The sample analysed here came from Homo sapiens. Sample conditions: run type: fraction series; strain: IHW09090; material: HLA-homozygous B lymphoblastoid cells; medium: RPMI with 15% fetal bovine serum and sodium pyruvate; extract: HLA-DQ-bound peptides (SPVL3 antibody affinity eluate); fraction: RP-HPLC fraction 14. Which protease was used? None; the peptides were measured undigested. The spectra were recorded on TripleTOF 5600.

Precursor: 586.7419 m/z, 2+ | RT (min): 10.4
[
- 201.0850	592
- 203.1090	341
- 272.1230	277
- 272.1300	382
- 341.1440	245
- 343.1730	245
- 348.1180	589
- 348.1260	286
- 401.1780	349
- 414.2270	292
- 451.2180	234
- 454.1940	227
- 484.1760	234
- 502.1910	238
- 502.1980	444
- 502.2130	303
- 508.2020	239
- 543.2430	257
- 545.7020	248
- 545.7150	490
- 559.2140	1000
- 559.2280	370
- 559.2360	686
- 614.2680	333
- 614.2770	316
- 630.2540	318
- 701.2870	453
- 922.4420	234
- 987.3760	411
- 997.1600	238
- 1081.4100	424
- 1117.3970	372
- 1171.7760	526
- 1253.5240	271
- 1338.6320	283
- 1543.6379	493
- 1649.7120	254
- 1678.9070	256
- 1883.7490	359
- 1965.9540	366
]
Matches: {"AEAEAAAGPGPCE": "high, 99%"}
Elemental formula: C47H73N13O20S
Matched intensity: 34%
Taxon: Homo sapiens
Measured neutral mass: 1171.469 Da
Order not shown by the fragments: A1-E2, P9-G10, C12-E13
Peak assignments:
ion	m/z
b_2	201.0850
b_3	272.1230
y_3	348.1260
b_4	401.1780
b_5-H2O	454.1940
y_5-H2O	484.1760
y_5	502.1980
b_6	543.2430
y_6	559.2140
b_7	614.2770
y_7	630.2540
y_8	701.2870
b_11	922.4420